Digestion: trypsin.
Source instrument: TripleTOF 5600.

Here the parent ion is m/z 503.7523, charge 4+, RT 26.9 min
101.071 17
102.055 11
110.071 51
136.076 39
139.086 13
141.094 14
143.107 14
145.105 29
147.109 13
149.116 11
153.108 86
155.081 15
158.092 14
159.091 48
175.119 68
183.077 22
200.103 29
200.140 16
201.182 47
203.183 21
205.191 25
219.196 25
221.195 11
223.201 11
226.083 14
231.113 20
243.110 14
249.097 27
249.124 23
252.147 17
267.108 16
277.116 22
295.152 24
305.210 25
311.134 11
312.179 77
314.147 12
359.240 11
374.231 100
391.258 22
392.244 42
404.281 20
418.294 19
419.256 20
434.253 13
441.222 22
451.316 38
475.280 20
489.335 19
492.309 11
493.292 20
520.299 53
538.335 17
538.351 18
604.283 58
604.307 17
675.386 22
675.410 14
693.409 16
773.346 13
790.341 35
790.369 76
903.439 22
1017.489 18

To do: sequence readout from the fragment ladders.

Precursor record: m/z 503.7523 | charge 4+ | neutral mass 2010.980 Da.

y series, C-terminal residue first, counted from water plus a proton (19.018):
y1 175.119: +156.101 = R
y2 312.179: +137.060 = H
y3 441.222: +129.043 = E
y4 604.283: +163.061 = Y
y5 790.369: +186.086 = W
y6 903.439: +113.070 = L/I
y7 1017.489: +114.050 = N
From: last y ion; to: whole peptide (MH+); difference: 994.50 = unidentified residues

b series, N-terminal end first, starting from the mass of a proton (1.007):
b1 392.244: +391.237 = S with the terminal +304.21
b2 520.299: +128.055 = Q

Joining the ladders at b 520.299 and y 1017.489: 475.21 = unidentified residues

So far the sequence reads [iTRAQ8plex]-SQ{475.21}NLWYEHR, with masses in place of the unread parts. Each L may be isoleucine.

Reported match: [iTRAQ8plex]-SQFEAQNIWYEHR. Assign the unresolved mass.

Gap 475.21 -> FEAQ (475.207)
Total: 2010.985 Da calculated, 2010.980 Da from the precursor.

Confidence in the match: almost certain
Assigned peaks: 101.071 -> immonium Q, 102.055 -> immonium E, 110.071 -> immonium H, 136.076 -> immonium Y, 158.092 -> y1-NH3, 159.091 -> immonium W, 175.119 -> y1, 295.152 -> y2-NH3, 305.210 -> intact tag, 312.179 -> y2, 314.147 -> int. AQN, 392.244 -> b1, 441.222 -> y3, 492.309 -> a2, 520.299 -> b2, 604.283 -> y4, 773.346 -> y5-NH3, 790.369 -> y5, 903.439 -> y6, 1017.489 -> y7